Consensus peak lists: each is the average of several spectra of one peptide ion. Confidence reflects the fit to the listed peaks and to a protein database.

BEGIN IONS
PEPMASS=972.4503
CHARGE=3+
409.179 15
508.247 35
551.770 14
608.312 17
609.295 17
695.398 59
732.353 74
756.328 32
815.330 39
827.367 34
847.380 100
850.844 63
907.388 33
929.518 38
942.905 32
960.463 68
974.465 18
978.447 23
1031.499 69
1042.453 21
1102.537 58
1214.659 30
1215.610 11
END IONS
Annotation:
732.353 → y7
847.380 → y8
960.463 → y9
1031.499 → y10
1102.537 → y11
551.770 → y11++
1215.610 → y12
608.312 → y12++
409.179 → b4
508.247 → b5
609.295 → b6
756.328 → b7
827.367 → b8
1042.453 → b10
978.447 → b10-CH4SO
Ranking: {"GFGFVTM[Oxidation]ASQDELDDAIAALDGQSLDGR": "fairly confident"}
Chemical formula: C123H191N33O47S | Cleavages seen: 12 of 27

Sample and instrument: The specimen is from Zea mays. The spectra were recorded with CID fragmentation.